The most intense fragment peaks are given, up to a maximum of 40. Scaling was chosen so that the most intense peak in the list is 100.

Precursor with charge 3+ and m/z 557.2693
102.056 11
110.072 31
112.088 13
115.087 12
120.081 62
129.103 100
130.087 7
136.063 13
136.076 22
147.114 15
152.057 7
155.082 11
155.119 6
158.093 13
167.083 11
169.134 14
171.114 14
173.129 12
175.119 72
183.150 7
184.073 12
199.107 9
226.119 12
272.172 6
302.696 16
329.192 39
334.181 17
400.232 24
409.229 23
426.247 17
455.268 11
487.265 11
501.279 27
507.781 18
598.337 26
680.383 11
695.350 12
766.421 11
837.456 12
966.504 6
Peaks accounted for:
175.119	y1+ +R
329.192	y3+ +PG
400.232	y4+ +A
501.279	y5+ +T
598.337	y6+ +P
158.093	y1-NH3+
334.181	y7-H3PO4++
766.421	y8-H3PO4+
837.456	y9-H3PO4+
966.504	y10-H3PO4+
199.107	b2-NH3+
155.082	int PG
171.114	int AV
226.119	int APG
102.056	imm E
112.088	imm R-NH3
120.081	imm F
Interpretation: KSDKFEAVS(ph)PTAPGR, very strong
Chemical formula: C69H113N20O26P
Monoisotopic mass: 1668.7873 Da
Precursor mass error: -0.7 ppm

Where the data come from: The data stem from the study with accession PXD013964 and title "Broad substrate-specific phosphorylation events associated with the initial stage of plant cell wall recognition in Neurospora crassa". The biological material was derived from Neurospora crassa. Experimental condition: strain: FGSC 2489; genotype: wild type; medium: Vogel's salts, pre-grown on 2% sucrose; treatment: D-xylose; dose: 2 mM; time: 2 minute; extract: IMAC phosphopeptide enrichment. Proteolysis: trypsin. The instrument in this experiment was Q Exactive.